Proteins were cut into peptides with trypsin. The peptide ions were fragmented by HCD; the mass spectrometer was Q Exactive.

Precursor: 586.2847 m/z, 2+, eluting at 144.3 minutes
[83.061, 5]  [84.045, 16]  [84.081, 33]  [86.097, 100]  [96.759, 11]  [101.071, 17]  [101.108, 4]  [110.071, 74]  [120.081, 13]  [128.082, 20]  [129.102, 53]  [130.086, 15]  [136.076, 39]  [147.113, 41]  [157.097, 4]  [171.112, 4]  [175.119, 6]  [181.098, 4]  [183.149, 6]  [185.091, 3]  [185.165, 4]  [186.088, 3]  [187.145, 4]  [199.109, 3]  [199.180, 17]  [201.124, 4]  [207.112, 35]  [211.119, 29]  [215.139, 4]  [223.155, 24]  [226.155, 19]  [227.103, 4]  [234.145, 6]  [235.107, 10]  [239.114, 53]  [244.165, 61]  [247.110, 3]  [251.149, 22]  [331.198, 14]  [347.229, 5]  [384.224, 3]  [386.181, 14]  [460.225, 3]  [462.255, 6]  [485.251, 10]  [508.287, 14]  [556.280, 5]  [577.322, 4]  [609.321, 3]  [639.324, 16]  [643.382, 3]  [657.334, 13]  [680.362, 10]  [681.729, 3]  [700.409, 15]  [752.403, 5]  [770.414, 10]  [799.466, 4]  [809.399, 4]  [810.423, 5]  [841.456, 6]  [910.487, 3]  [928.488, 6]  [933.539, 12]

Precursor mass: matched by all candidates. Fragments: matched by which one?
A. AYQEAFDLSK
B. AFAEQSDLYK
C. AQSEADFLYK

Option: A; peptide: AYQEAFDLSK. Matched b and y ions stand at 8 for A, 1 for B and 1 for C.

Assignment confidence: 0.99
Peak labels:
  147.113 y1
  234.145 y2
  347.229 y3
  462.255 y4
  609.321 y5
  680.362 y6
  809.399 y7
  235.107 b2
  129.102 y1-H2O
  130.086 y1-NH3
  460.225 y8-H2O^2
  207.112 a2
  84.045 imm. E-H2O
  84.081 imm. K-NH3
  86.097 imm. L/I
  101.071 imm. Q
  101.108 imm. K
  120.081 imm. F
  136.076 imm. Y